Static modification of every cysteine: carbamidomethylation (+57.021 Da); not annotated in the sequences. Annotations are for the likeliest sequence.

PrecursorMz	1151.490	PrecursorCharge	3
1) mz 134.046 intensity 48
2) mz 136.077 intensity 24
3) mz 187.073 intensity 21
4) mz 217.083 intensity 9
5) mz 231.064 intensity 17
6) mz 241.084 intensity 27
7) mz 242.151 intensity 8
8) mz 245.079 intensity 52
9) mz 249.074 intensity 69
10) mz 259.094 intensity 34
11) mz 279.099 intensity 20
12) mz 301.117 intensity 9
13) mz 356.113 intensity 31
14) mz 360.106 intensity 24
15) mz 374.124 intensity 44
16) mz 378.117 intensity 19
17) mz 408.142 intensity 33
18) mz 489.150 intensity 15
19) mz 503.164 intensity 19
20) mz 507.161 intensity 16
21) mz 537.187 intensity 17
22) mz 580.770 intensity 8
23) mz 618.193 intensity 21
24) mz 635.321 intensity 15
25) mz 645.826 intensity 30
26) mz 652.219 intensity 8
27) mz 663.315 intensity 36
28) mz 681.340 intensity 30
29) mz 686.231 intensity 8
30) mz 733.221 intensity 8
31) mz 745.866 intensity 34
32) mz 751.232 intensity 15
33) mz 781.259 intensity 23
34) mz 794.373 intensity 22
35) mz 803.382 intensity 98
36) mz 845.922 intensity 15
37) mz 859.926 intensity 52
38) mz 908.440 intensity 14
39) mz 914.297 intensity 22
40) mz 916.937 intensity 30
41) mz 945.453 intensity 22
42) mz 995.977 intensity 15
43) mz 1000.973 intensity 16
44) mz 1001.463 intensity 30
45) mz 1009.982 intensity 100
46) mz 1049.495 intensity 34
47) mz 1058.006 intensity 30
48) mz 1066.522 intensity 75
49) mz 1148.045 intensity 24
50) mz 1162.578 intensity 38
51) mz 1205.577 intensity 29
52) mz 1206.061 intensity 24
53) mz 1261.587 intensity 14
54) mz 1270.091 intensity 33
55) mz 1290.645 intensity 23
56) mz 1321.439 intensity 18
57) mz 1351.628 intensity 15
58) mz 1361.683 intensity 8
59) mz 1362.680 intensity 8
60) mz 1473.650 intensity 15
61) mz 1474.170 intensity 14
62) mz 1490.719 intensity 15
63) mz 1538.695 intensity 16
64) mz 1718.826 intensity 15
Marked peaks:
y1	134.05
y2	249.07
y3	378.12
y4	507.16
y6	751.23
y7	914.30
y10	1321.44
b2	187.07
b6	663.32
b9	1049.50
b10	1162.58
b11	1290.65
b11++	645.83
b12	1361.68
b12++	681.34
b13	1490.72
b13++	745.87
b14++	803.38
b15	1718.83
b15++	859.93
b16++	916.94
b17++	945.45
b18++	1009.98
b19++	1066.52
b20++	1148.05
b21++	1205.58
b22++	1270.09
b23++	1351.63
b25++	1473.65
y2-H2O	231.06
y3-H2O	360.11
y4-H2O	489.15
y5-H2O	618.19
y6-H2O	733.22
b14-H2O++	794.37
b16-NH3++	908.44
b18-H2O++	1000.97
b18-NH3++	1001.46
b19-NH3++	1058.01
b22-NH3++	1261.59
a6	635.32
int. ED-CO	217.08
int. EE-H2O	241.08
int. IQ	242.15
int. ED	245.08
int. EE	259.09
int. YD	279.10
int. NGE	301.12
int. DEE-H2O	356.11
int. DEE	374.12
int. YDE	408.14
int. DEEE	503.16
int. EYDE	537.19
Y immonium	136.08
b12 isotope	1362.68
Best match: GEEPHIKEEIQAEDINGEIYDEYDEEEDD [0.99]
Theoretical neutral mass: 3451.4223 Da | Precursor neutral mass: 3451.448 Da

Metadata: Species sampled: Homo sapiens. Fragmentation type: HCD.